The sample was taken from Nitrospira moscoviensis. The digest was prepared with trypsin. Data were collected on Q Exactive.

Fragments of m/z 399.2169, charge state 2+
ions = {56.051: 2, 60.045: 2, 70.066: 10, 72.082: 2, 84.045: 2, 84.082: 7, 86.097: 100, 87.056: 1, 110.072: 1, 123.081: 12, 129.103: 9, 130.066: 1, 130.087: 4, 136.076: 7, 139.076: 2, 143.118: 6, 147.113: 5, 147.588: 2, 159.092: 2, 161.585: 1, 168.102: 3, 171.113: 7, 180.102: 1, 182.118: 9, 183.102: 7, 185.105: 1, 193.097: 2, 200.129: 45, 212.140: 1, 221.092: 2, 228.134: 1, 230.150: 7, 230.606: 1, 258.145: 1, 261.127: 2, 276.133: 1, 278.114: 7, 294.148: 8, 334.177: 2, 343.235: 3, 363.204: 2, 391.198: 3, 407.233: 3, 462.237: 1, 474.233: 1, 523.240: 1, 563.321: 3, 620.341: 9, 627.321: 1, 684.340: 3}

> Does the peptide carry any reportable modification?
Yes. The peptide carries the following: oxidation on M6.

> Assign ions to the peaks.
- 147.113: y1 +K
- 294.148: y2 +M[Oxidation]
- 407.233: y3 +L
- 627.321: y5 +GY
- 684.340: y6 +G
- 171.113: b2 +LG
- 228.134: b3 +G
- 391.198: b4 +Y
- 129.103: y1-H2O
- 130.087: y1-NH3
- 230.150: y2-CH4SO
- 343.235: y3-CH4SO
- 563.321: y5-CH4SO
- 620.341: y6-CH4SO
- 143.118: a2
- 363.204: a4
- 193.097: internal GY-CO
- 221.092: internal GY
- 261.127: internal LM[Oxidation]
- 278.114: internal GGY
- 334.177: internal GYL
- 84.082: K-NH3 immonium
- 86.097: L/I immonium
- 136.076: Y immonium

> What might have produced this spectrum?
LGGYLM[Oxidation]K (near certain, 99%)